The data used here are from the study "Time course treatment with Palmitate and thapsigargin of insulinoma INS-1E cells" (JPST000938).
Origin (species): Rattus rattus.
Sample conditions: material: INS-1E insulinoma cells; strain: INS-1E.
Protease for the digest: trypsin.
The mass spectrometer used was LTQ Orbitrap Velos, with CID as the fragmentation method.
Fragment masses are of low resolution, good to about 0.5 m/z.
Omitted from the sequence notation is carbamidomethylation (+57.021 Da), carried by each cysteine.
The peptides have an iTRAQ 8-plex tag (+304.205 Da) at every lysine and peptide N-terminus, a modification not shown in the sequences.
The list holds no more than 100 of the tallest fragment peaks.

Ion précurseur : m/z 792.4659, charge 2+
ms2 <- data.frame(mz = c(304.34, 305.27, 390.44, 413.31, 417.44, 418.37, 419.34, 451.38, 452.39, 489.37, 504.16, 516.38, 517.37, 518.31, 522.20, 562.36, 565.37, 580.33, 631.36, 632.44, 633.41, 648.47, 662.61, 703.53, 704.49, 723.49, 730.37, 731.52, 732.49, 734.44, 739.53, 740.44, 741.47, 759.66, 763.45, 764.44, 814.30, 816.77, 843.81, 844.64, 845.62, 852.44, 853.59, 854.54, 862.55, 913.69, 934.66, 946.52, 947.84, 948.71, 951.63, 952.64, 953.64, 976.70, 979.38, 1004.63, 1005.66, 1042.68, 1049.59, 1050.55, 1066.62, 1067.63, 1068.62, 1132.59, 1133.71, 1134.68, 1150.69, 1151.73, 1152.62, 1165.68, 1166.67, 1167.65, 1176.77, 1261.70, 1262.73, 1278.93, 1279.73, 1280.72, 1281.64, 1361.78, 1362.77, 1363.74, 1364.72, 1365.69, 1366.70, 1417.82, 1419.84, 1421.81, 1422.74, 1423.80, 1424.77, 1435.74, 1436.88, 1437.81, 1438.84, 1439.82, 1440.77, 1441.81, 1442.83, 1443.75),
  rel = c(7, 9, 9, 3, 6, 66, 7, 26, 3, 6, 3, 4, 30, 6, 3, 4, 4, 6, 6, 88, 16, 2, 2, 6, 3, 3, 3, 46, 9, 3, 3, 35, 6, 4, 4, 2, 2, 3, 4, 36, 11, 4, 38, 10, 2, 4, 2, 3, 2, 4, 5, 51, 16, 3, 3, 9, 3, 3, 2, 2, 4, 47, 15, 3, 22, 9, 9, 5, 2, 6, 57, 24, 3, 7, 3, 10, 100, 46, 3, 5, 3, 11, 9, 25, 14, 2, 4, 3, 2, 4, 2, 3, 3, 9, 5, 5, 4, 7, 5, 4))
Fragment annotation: 451.38 [y1 +K], 580.33 [y2 +E], 740.44 [y3 +C], 853.59 [y4 +I], 952.64 [y5 +V], 1067.63 [y6 +D], 1166.67 [y7 +V], 418.37 [b1 +L], 517.37 [b2 +V], 632.44 [b3 +D], 731.52 [b4 +V], 844.64 [b5 +I], 1004.63 [b6 +C], 1133.71 [b7 +E], 723.49 [y3-NH3], 934.66 [y5-H2O], 1049.59 [y6-H2O], 390.44 [a1], 489.37 [a2], 703.53 [a4], 419.34 [b1 M+1], 452.39 [y1 M+1], 518.31 [b2 M+1], 633.41 [b3 M+1], 732.49 [b4 M+1], 741.47 [y3 M+1], 845.62 [b5 M+1], 854.54 [y4 M+1], 953.64 [y5 M+1], 1005.66 [b6 M+1], 1068.62 [y6 M+1], 1134.68 [b7 M+1], 1167.65 [y7 M+1]
Likeliest peptide: LVDVICEK
Posterior probability: 99%
Not ruled out: none found
Mods: only the fixed ones; Molecular formula: C56[13C]14H122N16[15N]2O20S; Mass error: -2.6 ppm; Intensity explained: 62%; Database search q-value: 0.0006; Residues the ladder does not order: none